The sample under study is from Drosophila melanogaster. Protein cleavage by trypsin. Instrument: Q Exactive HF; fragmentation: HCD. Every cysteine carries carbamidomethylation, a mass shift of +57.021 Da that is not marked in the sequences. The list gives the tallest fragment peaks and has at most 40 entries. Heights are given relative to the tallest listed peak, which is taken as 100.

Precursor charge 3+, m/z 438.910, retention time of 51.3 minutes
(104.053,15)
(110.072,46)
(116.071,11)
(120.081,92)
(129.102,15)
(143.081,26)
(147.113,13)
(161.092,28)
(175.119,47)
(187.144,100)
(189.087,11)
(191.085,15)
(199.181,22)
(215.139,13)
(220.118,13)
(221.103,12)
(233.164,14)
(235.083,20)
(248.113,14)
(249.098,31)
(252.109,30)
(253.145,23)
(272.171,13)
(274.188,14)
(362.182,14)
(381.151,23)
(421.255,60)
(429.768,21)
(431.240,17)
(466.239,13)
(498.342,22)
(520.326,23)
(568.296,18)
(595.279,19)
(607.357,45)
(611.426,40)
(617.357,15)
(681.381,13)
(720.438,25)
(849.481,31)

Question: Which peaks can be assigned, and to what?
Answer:
110.072	imm. H
120.081	imm. F
175.119	y1
187.144	a2
215.139	b2
252.109	int. NH
274.188	y2
381.151	int. NHE
421.255	y3
466.239	b4
520.326	y4
595.279	b5
607.357	y5
720.438	y6
849.481	y7

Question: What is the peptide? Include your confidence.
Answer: TINHEISVFVR
ID confidence: 99%
Other contenders: none found